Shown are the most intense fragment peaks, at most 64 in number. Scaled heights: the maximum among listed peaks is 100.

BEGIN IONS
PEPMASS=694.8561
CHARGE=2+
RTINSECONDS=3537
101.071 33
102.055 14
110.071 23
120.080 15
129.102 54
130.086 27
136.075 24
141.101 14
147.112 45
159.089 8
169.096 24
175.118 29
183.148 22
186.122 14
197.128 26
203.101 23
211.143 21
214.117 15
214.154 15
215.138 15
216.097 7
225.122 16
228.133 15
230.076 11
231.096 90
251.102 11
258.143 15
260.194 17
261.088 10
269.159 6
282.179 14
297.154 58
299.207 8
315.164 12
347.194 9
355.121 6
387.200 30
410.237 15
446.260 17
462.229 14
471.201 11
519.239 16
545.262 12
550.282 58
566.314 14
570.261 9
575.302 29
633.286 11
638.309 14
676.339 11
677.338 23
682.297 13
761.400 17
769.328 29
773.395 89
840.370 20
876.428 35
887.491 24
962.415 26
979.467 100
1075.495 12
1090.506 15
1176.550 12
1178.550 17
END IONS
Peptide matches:
1. IPAQPISYGDAEK	near certain, 99%
Modified residues: none; Elemental formula: C62H97N15O21; Explained intensity: 40%; Cleavages seen: 9 of 12; Residues whose order the peaks leave open: P5-I6, G9-D10, A11-E12
Labelled peaks: 101.07 = imm Q, 102.06 = imm E, 129.10 = y1-H2O+, 130.09 = y1-NH3+, 136.08 = imm Y, 147.11 = y1+, 183.15 = a2+, 211.14 = b2+, 258.14 = y2-H2O+, 282.18 = b3+, 297.15 = internal-PAQ, 347.19 = y3+, 410.24 = b4+, 519.24 = y5+, 545.26 = y10-H2O++, 633.29 = internal-PISYGD, 638.31 = y12++, 682.30 = y6+, 769.33 = y7+, 979.47 = y9+, 1090.51 = y10-NH3+, 1178.55 = y11+

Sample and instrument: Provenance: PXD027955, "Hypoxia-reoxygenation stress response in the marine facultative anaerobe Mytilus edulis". Biological source: Mytilus edulis. Sample details: material: digestive gland mitochondria; extract: phosphoprotein enrichment; treatment: hypoxia-reoxygenation (10 min anoxia, 15 min reoxygenation). Proteolytic enzyme: trypsin. Tandem mass spectra were obtained on Q Exactive.